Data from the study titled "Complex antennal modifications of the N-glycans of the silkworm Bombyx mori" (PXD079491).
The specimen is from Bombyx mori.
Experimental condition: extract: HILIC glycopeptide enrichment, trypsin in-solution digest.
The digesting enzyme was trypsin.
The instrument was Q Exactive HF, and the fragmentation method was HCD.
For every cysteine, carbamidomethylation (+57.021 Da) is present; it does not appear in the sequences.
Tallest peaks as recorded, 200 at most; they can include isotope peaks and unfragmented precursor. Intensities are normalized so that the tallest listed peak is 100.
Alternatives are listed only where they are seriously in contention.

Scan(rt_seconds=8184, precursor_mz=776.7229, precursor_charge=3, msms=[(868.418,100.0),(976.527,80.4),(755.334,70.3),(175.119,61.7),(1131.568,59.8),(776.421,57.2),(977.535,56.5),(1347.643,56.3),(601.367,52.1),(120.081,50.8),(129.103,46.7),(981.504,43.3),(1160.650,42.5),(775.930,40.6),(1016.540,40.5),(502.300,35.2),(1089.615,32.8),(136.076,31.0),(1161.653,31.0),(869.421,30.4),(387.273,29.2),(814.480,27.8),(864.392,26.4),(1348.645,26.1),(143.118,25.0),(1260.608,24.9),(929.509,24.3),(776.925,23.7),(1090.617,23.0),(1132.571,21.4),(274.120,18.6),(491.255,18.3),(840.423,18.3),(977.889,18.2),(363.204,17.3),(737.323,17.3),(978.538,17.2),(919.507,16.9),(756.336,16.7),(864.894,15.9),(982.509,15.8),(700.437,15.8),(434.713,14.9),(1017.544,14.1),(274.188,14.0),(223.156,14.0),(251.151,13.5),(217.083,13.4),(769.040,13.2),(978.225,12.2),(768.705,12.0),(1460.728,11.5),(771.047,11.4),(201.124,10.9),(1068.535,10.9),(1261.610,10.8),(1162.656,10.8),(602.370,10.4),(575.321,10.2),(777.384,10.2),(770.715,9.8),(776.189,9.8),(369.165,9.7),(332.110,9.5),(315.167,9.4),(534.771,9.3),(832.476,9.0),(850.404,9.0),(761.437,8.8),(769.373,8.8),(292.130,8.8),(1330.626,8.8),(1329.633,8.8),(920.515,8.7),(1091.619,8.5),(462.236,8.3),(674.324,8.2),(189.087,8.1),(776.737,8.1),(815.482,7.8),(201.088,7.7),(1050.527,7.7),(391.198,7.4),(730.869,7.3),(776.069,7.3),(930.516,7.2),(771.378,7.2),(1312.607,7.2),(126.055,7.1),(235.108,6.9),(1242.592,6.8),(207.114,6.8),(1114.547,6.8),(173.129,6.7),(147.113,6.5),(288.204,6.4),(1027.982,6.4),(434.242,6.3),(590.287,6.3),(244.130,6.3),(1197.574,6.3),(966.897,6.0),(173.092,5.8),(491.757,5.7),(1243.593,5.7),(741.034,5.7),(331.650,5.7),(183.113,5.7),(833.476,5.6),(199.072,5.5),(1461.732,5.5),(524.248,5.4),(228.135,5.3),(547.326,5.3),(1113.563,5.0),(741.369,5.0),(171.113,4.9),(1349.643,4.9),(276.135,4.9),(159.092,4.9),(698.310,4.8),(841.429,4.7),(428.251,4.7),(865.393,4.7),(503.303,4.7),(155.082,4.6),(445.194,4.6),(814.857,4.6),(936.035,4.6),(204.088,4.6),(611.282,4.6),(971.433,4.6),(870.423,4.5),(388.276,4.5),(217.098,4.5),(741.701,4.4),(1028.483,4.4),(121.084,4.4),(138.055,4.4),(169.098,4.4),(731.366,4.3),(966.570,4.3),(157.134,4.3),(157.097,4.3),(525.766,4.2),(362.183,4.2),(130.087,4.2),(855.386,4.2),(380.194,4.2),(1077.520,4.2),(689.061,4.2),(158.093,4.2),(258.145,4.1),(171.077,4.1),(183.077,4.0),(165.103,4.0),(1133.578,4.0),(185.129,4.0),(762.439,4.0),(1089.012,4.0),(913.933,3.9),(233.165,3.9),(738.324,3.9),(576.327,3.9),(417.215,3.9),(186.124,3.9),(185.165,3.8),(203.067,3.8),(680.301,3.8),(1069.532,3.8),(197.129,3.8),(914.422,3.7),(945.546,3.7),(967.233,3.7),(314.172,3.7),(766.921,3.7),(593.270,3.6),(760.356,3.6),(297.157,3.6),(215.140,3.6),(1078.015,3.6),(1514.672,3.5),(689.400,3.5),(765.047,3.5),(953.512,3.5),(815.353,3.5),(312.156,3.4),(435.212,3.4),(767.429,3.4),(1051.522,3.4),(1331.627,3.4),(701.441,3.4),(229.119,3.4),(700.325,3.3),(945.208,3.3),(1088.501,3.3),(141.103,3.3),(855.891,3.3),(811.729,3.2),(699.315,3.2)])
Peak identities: 175.119 = y1 +R; 274.188 = y2 +V; 387.273 = y3 +L; 502.300 = y4 +D; 601.367 = y5 +V; 700.437 = y6 +V; 814.480 = y7 +N; 929.509 = y8 +D; 1016.540 = y9 +S; 1131.568 = y10 +D; 1260.608 = y11 +E; 1347.643 = y12 +S; 674.324 = y12^2+; 1460.728 = y13 +L; 730.869 = y13^2+; 251.151 = b2 +HI; 380.194 = b3 +E; 524.248 = b5 +GS; 611.282 = b6 +S; 698.310 = b7 +S; 755.334 = b8 +G; 868.418 = b9 +I; 434.713 = b9^2+; 981.504 = b10 +L; 491.255 = b10^2+; 1068.535 = b11 +S; 534.771 = b11^2+; 1197.574 = b12 +E; 1312.607 = b13 +D; 700.325 = b14^2+ +S; 1514.672 = b15 +D; 814.857 = b16^2+ +N; 864.392 = b17^2+ +V; 913.933 = b18^2+ +V; 971.433 = b19^2+ +D; 1027.982 = b20^2+ +L; 1077.520 = b21^2+ +V; 158.093 = y1-NH3; 1113.563 = y10-H2O; 1114.547 = y10-NH3; 1242.592 = y11-H2O; 1329.633 = y12-H2O; 1330.626 = y12-NH3; 362.183 = b3-H2O; 593.270 = b6-H2O; 680.301 = b7-H2O; 737.323 = b8-H2O; 369.165 = b8-H2O^2+; 850.404 = b9-H2O; 1050.527 = b11-H2O; 525.766 = b11-H2O^2+; 590.287 = b12-H2O^2+; 855.386 = b17-H2O^2+; 223.156 = a2; 840.423 = a9; 953.512 = a10; 770.715 = prec-H2O^3+; 143.118 = internal GI-CO; 171.113 = internal GI; 173.129 = internal LS-CO; 183.113 = internal LS-H2O; 189.087 = internal SE-CO; 199.072 = internal SE-H2O; 201.124 = internal LS; 203.067 = internal DS; 217.083 = internal SE; 229.119 = internal DL; 258.145 = internal SGI; 314.172 = internal VVD; 332.110 = internal SED; 445.194 = internal LSED; 388.276 = y3 iso1; 435.212 = b9^2+ iso1; 491.757 = b10^2+ iso1; 503.303 = y4 iso1; 602.370 = y5 iso1; 699.315 = b7 iso1; 701.441 = y6 iso1; 731.366 = y13^2+ iso1; 738.324 = b8-H2O iso1; 756.336 = b8 iso1; 771.047 = prec-H2O^3+ iso1; 771.378 = prec-H2O^3+ iso2; 815.353 = b16^2+ iso1; 815.482 = y7 iso1; 841.429 = a9 iso1; 855.891 = b17-H2O^2+ iso1; 864.894 = b17^2+ iso1; 865.393 = b17^2+ iso2; 869.421 = b9 iso1; 870.423 = b9 iso2; 930.516 = y8 iso1; 982.509 = b10 iso1; 1017.544 = y9 iso1; 1028.483 = b20^2+ iso1; 1051.522 = b11-H2O iso1; 1069.532 = b11 iso1; 1078.015 = b21^2+ iso1; 1132.571 = y10 iso1; 1133.578 = y10 iso2; 1243.593 = y11-H2O iso1; 1261.610 = y11 iso1; 1331.627 = y12-NH3 iso1; 1348.645 = y12 iso1; 1349.643 = y12 iso2; 1461.732 = y13 iso1
ID: HIEGSSSGILSEDSDNVVDLVR
Probability: 99%
Precursor mass error: +9.8 ppm | Intensity explained: 57% | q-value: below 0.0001 | Taxon: Bombyx mori